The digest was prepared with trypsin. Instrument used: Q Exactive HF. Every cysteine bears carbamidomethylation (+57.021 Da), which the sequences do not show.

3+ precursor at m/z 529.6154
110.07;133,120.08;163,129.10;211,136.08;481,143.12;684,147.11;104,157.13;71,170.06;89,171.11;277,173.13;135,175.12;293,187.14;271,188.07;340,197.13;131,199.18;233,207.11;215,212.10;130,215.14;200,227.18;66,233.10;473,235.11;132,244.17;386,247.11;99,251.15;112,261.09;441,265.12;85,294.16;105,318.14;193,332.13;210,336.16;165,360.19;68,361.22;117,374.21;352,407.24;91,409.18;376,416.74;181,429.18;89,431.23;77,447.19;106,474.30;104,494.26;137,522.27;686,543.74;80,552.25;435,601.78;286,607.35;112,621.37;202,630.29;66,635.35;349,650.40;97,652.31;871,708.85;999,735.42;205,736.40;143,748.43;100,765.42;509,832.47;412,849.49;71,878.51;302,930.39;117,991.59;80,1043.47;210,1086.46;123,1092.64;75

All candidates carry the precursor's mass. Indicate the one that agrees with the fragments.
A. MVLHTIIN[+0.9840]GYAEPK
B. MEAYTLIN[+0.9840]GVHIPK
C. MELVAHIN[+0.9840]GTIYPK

The answer is MEAYTLIN[+0.9840]GVHIPK, option B. In terms of matched b and y ions, the counts are 2 for A, 9 for B and 4 for C.

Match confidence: 98%
Peak assignments:
147.11  y1+
244.17  y2+
650.40  y6+
765.42  y7+
878.51  y8+
991.59  y9+
1092.64  y10+
261.09  b2+
332.13  b3+
129.10  y1-H2O+
233.10  a2+
294.16  GVH internal
318.14  AYT-H2O internal
336.16  AYT internal
407.24  GVHI internal
409.18  N[+0.9840]GVH internal
110.07  imm. H
136.08  imm. Y